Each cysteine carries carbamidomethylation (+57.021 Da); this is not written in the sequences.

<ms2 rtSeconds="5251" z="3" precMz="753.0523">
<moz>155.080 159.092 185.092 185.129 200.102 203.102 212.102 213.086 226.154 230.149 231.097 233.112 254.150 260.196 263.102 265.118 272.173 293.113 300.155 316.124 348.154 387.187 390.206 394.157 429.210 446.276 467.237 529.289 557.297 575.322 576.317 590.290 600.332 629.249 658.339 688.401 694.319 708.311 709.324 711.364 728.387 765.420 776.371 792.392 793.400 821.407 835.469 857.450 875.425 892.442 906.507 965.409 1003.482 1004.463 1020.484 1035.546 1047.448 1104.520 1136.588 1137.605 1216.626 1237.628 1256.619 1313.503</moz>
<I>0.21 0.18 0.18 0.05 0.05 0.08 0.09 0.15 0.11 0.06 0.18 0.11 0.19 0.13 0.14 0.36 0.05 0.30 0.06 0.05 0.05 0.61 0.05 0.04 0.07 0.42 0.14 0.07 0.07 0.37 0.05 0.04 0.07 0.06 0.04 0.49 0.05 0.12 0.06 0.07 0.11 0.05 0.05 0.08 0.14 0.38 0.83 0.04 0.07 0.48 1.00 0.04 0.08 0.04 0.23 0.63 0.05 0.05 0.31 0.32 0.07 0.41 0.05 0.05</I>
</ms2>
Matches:
1. YETKGELAQTTEAFLEWLK: firm
Mods: none
Molecular formula: C104H157N23O33
Intensity explained: 70%
Bond coverage: 14 of 18
Protein match: DUF676 domain-containing protein (SMACR_07853, A0A8S8ZFI6)
Protein positions: 49-67
Organism: Sordaria macrospora
Neutral mass: 2256.135 Da
Stretches of unproven order: Y1-E2, K4-E6, L18-K19
Explained peaks: {"260.20": "y2 +LK", "446.28": "y3 +W", "575.32": "y4 +E", "688.40": "y5 +L", "835.47": "y6 +F", "906.51": "y7 +A", "1035.55": "y8 +E", "1136.59": "y9 +T", "1237.63": "y10 +T", "293.11": "b2 +YE", "394.16": "b3 +T", "708.31": "b6 +KGE", "821.41": "b7 +L", "892.44": "b8 +A", "1020.48": "b9 +Q", "875.43": "b8-17", "1003.48": "b9-17", "1104.52": "b10-17", "776.37": "b14-18^2+", "265.12": "a2", "185.09": "int. TT-18", "185.13": "int. LA", "200.10": "int. AQ", "203.10": "int. TT", "213.09": "int. ET-18", "230.15": "int. TK", "231.10": "int. ET", "300.16": "int. GEL", "348.15": "int. EAF", "429.21": "int. LEW", "159.09": "immonium W"}

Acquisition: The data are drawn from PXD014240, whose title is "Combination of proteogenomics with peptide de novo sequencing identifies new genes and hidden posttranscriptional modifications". Origin (species): Sordaria macrospora. The sample was digested using trypsin.